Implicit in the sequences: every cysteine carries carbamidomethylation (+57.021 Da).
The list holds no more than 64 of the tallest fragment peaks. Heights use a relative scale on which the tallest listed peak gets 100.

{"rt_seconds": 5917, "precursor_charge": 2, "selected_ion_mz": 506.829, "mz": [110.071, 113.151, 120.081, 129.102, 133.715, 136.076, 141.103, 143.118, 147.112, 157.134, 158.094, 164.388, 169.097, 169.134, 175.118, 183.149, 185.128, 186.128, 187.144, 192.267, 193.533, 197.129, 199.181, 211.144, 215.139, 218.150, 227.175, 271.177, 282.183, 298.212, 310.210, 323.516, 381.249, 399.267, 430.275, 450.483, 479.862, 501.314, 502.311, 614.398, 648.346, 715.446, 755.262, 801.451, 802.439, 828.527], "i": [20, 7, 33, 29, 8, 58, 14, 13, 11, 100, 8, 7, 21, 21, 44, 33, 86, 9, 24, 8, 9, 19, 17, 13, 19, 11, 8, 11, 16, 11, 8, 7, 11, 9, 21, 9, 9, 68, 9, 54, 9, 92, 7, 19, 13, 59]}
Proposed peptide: ALLTIAAAIR
Match probability: 99%
Elemental formula: C46H85N13O12
Explained intensity: 60%
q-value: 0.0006
Protein match: Gamma-glutamyl phosphate reductase (proA, Q1LJ33)
Position in protein: 35-44
Peak labels: y1 at 175.118; y4 at 430.275; y5 at 501.314; y6 at 614.398; y7 at 715.446; y8 at 828.527; b2 at 185.128; b3 at 298.212; y1-17 at 158.094; y2-17 at 271.177; b4-18 at 381.249; a2 at 157.134; LT-28 internal at 187.144; LT-18 internal at 197.129; LL-28 internal at 199.181; LT internal at 215.139; LL internal at 227.175

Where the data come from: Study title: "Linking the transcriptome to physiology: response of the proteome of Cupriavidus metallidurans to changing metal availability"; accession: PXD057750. The sample was obtained from Cupriavidus metallidurans CH34. Conditions of this sample: medium: Tris-buffered mineral salt medium with sodium gluconate. Proteolysis: trypsin. MS instrument: Orbitrap Exploris 480 | fragmentation: HCD.